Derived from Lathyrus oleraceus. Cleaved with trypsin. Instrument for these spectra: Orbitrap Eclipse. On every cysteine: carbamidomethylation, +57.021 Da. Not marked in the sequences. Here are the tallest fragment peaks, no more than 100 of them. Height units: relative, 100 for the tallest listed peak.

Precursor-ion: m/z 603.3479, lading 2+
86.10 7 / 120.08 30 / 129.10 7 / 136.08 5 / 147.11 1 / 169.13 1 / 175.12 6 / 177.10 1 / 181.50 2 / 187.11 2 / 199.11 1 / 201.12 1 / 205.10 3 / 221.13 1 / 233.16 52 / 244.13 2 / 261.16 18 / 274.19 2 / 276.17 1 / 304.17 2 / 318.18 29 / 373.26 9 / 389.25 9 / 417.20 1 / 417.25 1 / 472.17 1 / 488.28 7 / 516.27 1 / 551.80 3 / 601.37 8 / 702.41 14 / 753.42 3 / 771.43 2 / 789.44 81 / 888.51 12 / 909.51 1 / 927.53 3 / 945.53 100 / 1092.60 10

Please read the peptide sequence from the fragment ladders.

Precursor m/z 603.3479 at 2+ works out to 1204.681 Da neutral mass.

y-ion series, C-terminus onward, starting at 19.018 (water plus a proton):
y1 175.12: +156.10 = R
y2 274.19: +99.07 = V
y3 373.26: +99.07 = V
y4 488.28: +115.02 = D
y5 601.37: +113.09 = L/I
y6 702.41: +101.04 = T
y7 789.44: +87.03 = S
y8 888.51: +99.07 = V
y9 945.53: +57.02 = G
y10 1092.60: +147.07 = F
Last y ion to MH+: 113.09 = L/I

The b-ion series, read from the N-terminus, with a start of 1.007 (one proton):
b2 261.16: +260.15 = a gap that fits F + L/I (order open)
b3 318.18: +57.02 = G
b4 417.25: +99.07 = V

Matched to LFGVSTLDVVR, 1204.682 Da calc. Note that the steps do not separate L from I.

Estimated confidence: firm
Peak identities:
86.10  immonium L/I
120.08  immonium F
175.12  y1
177.10  FG-CO internal
187.11  VS internal
205.10  FG internal
233.16  a2
244.13  GVS internal
261.16  b2
274.19  y2
304.17  FGV internal
318.18  b3
373.26  y3
389.25  a4
417.20  STLD internal
417.25  b4
488.28  y4
601.37  y5
702.41  y6
771.43  y7-H2O
789.44  y7
888.51  y8
927.53  y9-H2O
945.53  y9
1092.60  y10